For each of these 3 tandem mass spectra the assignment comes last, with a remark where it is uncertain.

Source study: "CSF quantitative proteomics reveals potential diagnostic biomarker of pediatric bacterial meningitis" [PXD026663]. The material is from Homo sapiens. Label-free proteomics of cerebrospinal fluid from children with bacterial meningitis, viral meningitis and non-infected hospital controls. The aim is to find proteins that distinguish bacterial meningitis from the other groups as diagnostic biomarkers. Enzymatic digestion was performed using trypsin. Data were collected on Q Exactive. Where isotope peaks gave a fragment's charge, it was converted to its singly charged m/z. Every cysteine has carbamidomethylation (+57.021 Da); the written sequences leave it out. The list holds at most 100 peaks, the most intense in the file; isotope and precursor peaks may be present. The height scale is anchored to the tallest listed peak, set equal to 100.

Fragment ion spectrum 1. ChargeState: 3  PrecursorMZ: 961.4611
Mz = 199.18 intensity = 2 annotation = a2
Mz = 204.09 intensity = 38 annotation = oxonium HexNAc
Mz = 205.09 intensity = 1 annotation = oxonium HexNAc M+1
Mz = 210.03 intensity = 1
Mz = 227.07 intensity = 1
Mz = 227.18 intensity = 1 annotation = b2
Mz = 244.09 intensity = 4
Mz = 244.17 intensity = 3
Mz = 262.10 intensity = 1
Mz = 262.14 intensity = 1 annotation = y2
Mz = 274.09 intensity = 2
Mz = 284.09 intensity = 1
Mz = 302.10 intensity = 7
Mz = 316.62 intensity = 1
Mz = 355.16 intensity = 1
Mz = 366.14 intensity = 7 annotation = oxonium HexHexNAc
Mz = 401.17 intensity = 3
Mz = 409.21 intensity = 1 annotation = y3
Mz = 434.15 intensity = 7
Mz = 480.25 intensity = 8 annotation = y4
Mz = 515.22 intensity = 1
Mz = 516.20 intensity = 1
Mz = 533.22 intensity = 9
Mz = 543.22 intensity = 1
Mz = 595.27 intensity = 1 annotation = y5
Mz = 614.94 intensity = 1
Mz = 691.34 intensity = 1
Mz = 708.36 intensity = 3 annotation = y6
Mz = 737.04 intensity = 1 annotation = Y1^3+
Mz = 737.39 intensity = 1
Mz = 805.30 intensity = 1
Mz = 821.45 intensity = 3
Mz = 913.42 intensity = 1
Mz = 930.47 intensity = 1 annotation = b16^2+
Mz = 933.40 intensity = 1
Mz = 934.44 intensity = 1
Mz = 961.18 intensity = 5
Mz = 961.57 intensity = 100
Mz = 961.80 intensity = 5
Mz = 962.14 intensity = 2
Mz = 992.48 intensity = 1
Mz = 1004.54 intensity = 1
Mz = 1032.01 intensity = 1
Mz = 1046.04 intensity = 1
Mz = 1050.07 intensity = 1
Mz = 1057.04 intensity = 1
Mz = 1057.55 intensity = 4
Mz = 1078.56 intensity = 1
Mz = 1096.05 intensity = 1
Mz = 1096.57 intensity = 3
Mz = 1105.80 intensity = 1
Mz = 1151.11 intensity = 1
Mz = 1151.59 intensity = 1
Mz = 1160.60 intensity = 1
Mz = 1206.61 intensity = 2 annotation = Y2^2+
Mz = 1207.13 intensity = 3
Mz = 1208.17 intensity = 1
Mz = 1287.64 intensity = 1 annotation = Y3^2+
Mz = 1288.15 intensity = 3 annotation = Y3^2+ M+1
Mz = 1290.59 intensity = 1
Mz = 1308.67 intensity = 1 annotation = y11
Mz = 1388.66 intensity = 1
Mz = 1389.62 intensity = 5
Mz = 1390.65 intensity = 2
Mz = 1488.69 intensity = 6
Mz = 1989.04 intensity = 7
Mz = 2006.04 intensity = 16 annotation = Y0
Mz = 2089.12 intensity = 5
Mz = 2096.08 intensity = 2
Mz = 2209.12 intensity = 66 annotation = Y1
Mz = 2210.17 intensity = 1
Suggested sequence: LIDNNKTEKEILDAFDK plus an N-glycan near 876 Da; its composition is open
P(correct): 90%
Other contenders: none found

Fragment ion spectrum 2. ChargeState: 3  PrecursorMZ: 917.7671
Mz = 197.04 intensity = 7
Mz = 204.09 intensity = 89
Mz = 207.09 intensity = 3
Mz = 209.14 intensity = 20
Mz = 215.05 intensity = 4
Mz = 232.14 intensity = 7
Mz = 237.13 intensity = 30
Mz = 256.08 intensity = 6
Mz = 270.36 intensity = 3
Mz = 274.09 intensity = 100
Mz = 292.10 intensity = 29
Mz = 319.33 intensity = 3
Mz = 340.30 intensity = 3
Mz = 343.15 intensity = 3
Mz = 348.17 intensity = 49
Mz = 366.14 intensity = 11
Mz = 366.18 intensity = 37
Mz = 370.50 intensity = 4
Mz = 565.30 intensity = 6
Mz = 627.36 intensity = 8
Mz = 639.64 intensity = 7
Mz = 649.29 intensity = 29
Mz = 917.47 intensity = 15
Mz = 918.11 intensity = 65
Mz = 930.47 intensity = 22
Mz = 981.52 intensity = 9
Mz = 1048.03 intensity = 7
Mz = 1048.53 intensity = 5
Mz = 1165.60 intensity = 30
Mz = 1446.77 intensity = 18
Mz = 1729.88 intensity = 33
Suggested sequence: not identified

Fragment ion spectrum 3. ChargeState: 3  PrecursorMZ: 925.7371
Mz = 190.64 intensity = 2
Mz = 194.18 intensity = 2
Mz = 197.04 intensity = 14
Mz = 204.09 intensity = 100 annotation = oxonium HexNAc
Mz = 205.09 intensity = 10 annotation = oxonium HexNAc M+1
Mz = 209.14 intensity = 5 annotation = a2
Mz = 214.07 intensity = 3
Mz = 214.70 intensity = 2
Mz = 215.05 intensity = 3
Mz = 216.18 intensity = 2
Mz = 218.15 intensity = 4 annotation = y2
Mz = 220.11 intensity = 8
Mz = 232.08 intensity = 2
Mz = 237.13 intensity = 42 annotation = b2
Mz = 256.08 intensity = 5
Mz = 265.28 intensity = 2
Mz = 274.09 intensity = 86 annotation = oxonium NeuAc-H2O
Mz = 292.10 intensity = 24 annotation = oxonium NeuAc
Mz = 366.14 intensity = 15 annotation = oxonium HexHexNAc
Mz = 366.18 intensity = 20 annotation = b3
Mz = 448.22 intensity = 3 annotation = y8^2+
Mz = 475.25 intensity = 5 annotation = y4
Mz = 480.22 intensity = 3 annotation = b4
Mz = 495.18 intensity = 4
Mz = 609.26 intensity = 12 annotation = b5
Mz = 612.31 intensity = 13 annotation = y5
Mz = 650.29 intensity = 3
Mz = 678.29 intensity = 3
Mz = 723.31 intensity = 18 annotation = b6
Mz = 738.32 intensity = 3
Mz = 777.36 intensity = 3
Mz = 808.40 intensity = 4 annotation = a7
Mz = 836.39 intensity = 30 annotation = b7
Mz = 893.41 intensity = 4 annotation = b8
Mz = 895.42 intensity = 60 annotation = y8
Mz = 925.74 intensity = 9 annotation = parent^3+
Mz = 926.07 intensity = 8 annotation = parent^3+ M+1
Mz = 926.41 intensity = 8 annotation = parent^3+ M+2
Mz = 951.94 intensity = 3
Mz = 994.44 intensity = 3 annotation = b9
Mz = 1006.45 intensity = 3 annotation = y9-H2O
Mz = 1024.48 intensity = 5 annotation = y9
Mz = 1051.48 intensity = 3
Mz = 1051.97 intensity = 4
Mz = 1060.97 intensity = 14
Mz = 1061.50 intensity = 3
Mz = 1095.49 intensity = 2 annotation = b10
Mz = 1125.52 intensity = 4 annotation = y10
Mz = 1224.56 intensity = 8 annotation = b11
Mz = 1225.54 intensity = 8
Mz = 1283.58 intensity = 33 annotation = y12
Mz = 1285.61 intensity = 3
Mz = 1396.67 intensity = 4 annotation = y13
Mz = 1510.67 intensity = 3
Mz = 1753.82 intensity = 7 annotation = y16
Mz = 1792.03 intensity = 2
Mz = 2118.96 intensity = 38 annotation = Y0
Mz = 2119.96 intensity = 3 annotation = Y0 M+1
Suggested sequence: VHENENIGTTEPGEHQEAK with O-linked sugar of composition HexNAc1Hex1NeuAc1 (+656.228 Da) (unlocalised)
P(correct): 90%
Other contenders: none found